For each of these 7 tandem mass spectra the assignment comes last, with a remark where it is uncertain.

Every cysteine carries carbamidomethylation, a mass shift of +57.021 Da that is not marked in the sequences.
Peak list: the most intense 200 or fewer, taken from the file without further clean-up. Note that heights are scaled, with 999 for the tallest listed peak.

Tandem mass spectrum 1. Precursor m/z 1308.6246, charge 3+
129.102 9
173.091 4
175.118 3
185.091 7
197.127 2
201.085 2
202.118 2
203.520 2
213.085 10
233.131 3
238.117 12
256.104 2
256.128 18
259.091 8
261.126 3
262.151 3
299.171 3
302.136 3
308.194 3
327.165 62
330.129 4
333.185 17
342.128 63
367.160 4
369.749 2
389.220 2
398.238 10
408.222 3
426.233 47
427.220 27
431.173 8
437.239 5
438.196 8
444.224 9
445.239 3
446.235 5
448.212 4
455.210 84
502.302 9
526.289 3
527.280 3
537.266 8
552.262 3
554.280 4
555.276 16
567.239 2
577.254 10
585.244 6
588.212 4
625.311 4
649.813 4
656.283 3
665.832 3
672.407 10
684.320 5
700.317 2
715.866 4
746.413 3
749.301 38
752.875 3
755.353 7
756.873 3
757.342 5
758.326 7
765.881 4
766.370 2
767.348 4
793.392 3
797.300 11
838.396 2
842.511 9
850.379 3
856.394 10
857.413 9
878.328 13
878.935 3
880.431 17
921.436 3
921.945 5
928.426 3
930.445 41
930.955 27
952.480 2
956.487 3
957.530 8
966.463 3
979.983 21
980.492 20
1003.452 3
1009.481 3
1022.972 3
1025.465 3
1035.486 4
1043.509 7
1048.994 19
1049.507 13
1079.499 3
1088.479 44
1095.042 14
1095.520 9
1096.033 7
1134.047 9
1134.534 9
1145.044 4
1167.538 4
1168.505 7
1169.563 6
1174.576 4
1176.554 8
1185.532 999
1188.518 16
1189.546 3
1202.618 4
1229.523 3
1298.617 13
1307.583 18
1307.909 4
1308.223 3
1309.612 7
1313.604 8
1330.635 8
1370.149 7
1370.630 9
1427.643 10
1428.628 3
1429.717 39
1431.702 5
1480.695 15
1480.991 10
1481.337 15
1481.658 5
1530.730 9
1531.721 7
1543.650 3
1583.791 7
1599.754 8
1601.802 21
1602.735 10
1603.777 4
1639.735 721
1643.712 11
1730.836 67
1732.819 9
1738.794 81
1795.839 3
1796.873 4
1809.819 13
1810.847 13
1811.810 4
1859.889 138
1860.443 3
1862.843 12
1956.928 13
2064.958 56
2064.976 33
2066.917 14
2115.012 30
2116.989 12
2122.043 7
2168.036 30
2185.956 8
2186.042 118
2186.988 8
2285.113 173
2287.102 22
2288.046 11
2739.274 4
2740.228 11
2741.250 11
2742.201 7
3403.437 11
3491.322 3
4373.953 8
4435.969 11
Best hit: M(ox)IKLGLGIDEDEVTAEEPSAAVPDEIPPLEGDEDASR - 0.90
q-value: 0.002
Peaks accounted for: 173.091 = TA internal; 175.118 = y1; 185.091 = PS internal; 197.127 = b2-CH4SO; 201.085 = AE internal; 213.085 = PD internal; 233.131 = a2; 238.117 = PSA-H2O internal; 256.128 = PSA internal; 259.091 = EE internal; 261.126 = b2; 262.151 = y2; 308.194 = IPP internal; 327.165 = PSAA internal; 330.129 = AEE internal; 333.185 = y3; 342.128 = PDE internal; 389.220 = b3; 426.233 = PSAAV internal; 431.173 = TAEE internal; 437.239 = EIPP internal; 448.212 = y4; 455.210 = PDEI internal; 502.302 = b4; 552.262 = PDEIP internal; 577.254 = y5; 649.813 = y12++; 665.832 = b12++; 672.407 = b6; 749.301 = y7; 756.873 = b14-H2O++; 765.881 = b14++; 842.511 = b8; 857.413 = b16-NH3++; 921.436 = b17-H2O++; 921.945 = b17-H2O++ M+1; 930.445 = b17++; 957.530 = b9; 1048.994 = b20-H2O++; 1088.479 = y10; 1134.047 = b22-H2O++; 1134.534 = b22-NH3++; 1168.505 = y11-NH3; 1185.532 = y11; 1298.617 = y12; 1370.149 = b26++; 1427.643 = y13; 1429.717 = b13; 1583.791 = b15-H2O; 1601.802 = b15; 1639.735 = y15; 1730.836 = b16; 1738.794 = y16; 1859.889 = b17; 1956.928 = b18; 2064.976 = y20; 2115.012 = b20; 2122.043 = b21-CH4SO; 2168.036 = b21-H2O; 2186.042 = b21; 2285.113 = b22

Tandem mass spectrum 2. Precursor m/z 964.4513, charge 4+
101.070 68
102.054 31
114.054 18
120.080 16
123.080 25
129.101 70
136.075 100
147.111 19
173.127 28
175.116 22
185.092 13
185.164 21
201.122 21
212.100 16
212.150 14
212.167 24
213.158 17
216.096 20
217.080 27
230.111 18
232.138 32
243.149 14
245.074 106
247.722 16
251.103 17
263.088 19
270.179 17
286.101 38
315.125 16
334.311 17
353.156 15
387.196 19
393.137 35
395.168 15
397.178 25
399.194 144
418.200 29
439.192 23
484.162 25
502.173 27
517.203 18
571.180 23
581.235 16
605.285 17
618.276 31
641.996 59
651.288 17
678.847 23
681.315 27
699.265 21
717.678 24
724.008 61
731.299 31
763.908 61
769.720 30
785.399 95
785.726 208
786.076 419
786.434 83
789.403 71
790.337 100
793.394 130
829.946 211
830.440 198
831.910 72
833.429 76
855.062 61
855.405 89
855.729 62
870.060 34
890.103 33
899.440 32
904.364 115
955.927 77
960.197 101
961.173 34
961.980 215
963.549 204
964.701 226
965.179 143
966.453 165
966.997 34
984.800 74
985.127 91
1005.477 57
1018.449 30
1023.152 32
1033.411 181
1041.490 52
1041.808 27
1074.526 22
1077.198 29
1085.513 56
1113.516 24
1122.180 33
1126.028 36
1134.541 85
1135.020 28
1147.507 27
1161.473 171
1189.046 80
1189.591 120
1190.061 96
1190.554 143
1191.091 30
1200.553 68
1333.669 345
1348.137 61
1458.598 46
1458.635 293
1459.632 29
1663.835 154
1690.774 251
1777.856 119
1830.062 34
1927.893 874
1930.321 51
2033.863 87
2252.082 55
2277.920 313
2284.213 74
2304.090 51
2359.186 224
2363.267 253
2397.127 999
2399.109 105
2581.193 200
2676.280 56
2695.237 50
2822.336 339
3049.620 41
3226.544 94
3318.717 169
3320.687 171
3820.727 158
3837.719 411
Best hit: DYNVQIKFPDREENPVHSVEPSIQENGDEAGEGR - 0.90
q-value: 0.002
Peaks accounted for: 101.070 = immonium Q; 102.054 = immonium E; 120.080 = immonium F; 136.075 = immonium Y; 175.116 = y1; 232.138 = y2; 251.103 = a2; 315.125 = AGEG internal; 393.137 = b3; 418.200 = y4; 517.203 = y10++; 581.235 = y11++; 618.276 = y6; 790.337 = y8; 904.364 = y9; 955.927 = y18++; 960.197 = parent-NH3++++; 1033.411 = y10; 1041.490 = b17++; 1126.028 = b19-NH3++; 1134.541 = b19++; 1161.473 = y11; 1190.061 = b20-H2O++; 1190.554 = b20-H2O++ M+1; 1458.635 = y14; 1459.632 = y14 M+1; 1927.893 = b16-NH3; 2397.127 = b20; 2581.193 = b22; 2676.280 = b23-H2O; 2822.336 = b24

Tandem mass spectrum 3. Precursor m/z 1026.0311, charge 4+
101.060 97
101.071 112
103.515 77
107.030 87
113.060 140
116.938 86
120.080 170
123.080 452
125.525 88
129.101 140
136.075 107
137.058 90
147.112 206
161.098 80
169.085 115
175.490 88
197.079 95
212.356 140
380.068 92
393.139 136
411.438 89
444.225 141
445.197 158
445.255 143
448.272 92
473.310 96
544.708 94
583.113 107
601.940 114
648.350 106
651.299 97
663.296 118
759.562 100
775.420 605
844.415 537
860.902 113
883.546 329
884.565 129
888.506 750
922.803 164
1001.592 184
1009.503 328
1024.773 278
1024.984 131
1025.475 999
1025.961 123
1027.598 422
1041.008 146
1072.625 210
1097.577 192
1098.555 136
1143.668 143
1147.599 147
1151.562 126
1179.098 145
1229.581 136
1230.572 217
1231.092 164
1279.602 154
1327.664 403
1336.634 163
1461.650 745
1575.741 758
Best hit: TGVACSVSQAQKDELILEGNDIELVSNSAALIQQATTVK - 0.90
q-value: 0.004
Peaks accounted for: 101.071 = immonium Q; 129.101 = y1-H2O; 147.112 = y1; 448.272 = y4; 775.420 = y7; 844.415 = b16++; 888.506 = y8; 1001.592 = y9; 1072.625 = y10; 1143.668 = y11; 1229.581 = b23++; 1461.650 = b14

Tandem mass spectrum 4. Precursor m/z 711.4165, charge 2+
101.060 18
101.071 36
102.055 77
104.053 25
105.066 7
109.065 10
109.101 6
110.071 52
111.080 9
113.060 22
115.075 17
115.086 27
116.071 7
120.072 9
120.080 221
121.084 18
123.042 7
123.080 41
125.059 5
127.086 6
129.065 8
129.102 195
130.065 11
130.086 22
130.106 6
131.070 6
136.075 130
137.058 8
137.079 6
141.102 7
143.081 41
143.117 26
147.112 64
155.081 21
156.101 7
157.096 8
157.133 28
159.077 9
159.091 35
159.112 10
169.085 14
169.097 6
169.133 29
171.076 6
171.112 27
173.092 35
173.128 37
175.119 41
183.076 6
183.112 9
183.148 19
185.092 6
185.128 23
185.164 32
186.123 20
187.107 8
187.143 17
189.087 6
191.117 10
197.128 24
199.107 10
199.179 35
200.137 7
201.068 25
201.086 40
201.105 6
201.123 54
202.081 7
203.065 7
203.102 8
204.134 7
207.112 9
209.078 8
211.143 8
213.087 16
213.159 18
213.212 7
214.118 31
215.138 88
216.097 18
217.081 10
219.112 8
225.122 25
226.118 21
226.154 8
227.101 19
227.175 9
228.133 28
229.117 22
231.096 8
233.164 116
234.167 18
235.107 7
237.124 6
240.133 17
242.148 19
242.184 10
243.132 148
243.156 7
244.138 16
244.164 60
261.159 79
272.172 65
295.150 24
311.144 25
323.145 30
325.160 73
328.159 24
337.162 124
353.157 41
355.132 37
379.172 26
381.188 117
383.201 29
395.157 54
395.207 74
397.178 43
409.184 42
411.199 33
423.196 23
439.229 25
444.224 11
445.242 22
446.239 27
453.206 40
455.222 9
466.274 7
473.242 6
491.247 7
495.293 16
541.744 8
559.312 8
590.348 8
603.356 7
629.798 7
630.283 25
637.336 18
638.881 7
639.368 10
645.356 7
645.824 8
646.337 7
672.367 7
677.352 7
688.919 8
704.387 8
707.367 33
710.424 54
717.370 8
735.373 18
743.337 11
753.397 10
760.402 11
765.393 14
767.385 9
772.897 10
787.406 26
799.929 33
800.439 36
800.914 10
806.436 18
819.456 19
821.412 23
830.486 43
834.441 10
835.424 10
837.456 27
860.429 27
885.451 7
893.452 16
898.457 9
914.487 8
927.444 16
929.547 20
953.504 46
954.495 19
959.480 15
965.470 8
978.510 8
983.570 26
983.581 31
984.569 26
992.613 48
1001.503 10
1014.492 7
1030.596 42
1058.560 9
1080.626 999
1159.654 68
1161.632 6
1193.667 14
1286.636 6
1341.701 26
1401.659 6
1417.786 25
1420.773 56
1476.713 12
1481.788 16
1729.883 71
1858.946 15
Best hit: ELVPPDTLLSLPK - 0.50
Peaks accounted for: 102.055 = a1; 129.102 = y1-H2O; 130.086 = y1-NH3; 130.106 = y1-H2O M+1; 147.112 = y1; 215.138 = a2; 225.122 = b2-H2O; 226.154 = y2-H2O; 243.132 = b2; 244.138 = b2 M+1; 244.164 = y2; 590.348 = y11++; 983.581 = y9; 1080.626 = y10

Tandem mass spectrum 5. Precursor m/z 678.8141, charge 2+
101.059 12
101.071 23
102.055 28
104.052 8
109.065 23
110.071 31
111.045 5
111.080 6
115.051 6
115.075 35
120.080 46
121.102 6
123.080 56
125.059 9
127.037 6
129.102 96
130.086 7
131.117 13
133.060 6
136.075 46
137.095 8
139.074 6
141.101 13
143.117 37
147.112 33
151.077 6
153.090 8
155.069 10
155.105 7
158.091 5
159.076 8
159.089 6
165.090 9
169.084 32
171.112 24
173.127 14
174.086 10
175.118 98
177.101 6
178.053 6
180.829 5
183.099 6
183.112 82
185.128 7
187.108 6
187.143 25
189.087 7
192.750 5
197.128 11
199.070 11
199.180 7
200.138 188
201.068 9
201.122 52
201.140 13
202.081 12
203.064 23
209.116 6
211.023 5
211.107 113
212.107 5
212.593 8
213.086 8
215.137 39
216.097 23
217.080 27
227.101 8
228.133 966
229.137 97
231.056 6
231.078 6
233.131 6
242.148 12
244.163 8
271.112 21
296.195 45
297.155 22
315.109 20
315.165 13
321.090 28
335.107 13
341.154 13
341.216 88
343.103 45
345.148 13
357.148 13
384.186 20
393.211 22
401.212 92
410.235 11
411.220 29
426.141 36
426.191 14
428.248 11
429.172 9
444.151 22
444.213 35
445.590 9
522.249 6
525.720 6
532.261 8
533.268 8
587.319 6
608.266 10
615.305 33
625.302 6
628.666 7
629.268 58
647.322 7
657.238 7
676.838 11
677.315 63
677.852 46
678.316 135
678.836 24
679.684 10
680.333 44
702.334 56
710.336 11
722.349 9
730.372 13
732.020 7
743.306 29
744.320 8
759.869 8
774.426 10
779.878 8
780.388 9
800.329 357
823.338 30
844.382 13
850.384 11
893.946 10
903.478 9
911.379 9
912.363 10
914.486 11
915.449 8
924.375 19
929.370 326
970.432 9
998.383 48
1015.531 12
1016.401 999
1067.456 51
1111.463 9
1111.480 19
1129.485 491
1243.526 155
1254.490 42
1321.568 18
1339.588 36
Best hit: no reliable match

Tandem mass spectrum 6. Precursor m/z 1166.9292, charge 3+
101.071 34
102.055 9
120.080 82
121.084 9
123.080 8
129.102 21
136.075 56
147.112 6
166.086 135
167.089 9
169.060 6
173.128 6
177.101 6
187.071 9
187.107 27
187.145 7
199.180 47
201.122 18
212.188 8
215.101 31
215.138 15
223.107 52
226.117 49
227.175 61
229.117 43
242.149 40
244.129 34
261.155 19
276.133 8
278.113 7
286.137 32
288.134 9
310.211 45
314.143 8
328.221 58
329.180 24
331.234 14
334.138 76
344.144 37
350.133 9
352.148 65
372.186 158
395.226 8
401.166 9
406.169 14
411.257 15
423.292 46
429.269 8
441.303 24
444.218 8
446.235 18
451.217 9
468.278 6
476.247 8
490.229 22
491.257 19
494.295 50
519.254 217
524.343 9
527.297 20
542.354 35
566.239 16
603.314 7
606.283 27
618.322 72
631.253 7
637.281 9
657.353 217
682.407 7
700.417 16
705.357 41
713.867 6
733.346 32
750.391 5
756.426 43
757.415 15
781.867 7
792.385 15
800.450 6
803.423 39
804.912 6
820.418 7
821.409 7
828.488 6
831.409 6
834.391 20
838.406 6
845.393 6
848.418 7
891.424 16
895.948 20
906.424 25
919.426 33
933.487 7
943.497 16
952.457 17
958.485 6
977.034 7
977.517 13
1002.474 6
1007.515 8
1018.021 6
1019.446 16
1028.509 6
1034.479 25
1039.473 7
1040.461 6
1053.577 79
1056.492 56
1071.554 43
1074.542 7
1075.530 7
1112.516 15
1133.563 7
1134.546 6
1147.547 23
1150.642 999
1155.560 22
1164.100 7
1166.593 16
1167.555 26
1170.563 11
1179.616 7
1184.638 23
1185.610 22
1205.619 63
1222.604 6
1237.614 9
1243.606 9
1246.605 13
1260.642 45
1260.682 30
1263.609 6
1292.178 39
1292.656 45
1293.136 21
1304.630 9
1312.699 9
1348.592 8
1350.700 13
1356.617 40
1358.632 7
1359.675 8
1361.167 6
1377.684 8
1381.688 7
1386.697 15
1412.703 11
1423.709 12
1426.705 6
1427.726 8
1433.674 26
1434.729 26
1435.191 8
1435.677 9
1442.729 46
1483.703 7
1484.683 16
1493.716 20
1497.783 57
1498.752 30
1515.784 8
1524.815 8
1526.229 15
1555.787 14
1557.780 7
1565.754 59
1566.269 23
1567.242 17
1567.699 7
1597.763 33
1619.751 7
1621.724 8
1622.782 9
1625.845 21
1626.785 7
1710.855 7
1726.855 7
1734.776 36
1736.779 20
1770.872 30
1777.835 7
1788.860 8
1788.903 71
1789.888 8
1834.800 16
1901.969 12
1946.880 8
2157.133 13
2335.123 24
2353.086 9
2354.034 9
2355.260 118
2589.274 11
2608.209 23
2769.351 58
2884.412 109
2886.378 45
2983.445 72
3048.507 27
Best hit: IITITGTQDQIQNAQYLLQNSVKQYADVEGF - 0.99
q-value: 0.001
Peaks accounted for: 101.071 = immonium Q; 102.055 = immonium E; 120.080 = immonium F; 121.084 = immonium F M+1; 136.075 = immonium Y; 166.086 = y1; 167.089 = y1 M+1; 199.180 = a2; 223.107 = y2; 227.175 = b2; 286.137 = ADV internal; 310.211 = b3-H2O; 314.143 = QNA internal; 328.221 = b3; 334.138 = y3-H2O; 344.144 = DVE internal; 350.133 = YAD internal; 352.148 = y3; 401.166 = DVEG internal; 423.292 = b4-H2O; 429.269 = ITIT internal; 441.303 = b4; 451.217 = y4; 476.247 = AQYL internal; 491.257 = KQYA internal; 524.343 = b5-H2O; 542.354 = b5; 566.239 = y5; 637.281 = y6; 682.407 = b7-H2O; 700.417 = b7; 828.488 = b8; 943.497 = b9; 1028.509 = y18-NH3++; 1039.473 = y9-NH3; 1053.577 = b10-H2O; 1056.492 = y9; 1071.554 = b10; 1155.560 = y10; 1184.638 = b11; 1205.619 = y21-H2O++; 1312.699 = b12; 1356.617 = y12; 1484.683 = y13; 1497.783 = b14; 1515.784 = b27-H2O++; 1597.763 = y14; 1625.845 = b15; 1710.855 = y15; 1770.872 = b16-H2O; 1788.903 = b16; 1901.969 = b17; 3048.507 = b27

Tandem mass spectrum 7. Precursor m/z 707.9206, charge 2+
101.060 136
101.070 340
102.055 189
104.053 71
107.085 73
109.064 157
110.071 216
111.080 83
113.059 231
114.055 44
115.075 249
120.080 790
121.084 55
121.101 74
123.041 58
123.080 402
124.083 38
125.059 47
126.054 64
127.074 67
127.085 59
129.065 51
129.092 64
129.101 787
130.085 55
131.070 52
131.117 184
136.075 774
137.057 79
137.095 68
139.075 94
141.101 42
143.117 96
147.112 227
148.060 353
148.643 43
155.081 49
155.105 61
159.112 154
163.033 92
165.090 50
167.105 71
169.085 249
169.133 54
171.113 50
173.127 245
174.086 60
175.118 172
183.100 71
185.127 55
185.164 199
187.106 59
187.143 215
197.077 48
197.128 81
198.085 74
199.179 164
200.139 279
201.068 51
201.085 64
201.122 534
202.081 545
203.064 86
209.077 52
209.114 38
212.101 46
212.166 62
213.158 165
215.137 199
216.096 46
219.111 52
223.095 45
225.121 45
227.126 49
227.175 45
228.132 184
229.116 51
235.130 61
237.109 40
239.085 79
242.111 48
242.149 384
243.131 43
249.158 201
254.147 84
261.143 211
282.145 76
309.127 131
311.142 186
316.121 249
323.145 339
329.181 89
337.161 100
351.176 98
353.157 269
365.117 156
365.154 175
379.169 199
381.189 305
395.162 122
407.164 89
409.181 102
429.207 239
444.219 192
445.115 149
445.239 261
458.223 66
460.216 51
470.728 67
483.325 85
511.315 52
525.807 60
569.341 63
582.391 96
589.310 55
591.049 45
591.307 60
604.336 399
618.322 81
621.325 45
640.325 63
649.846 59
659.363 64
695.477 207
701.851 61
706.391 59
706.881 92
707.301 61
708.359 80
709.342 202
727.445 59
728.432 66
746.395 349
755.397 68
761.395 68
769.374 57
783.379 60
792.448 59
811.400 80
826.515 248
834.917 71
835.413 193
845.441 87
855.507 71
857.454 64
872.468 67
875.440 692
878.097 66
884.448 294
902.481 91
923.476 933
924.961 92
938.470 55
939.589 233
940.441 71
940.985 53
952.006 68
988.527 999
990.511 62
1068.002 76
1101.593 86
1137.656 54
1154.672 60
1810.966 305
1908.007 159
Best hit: VLKQLLMLQSLE - 0.90
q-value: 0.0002
Peaks accounted for: 101.070 = immonium Q; 102.055 = immonium E; 104.053 = immonium M; 148.060 = y1; 185.164 = a2; 213.158 = b2; 243.131 = y2-H2O; 261.143 = y2; 458.223 = y4-H2O; 582.391 = b5; 589.310 = y5; 695.477 = b6; 826.515 = b7; 939.589 = b8; 1137.656 = b10-NH3

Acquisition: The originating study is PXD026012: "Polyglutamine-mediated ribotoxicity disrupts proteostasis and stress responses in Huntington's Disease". The study covers Homo sapiens and Mus musculus. Enzyme used for proteolysis: trypsin. Fragment peaks have been charge-reduced to 1+ wherever their charge could be determined.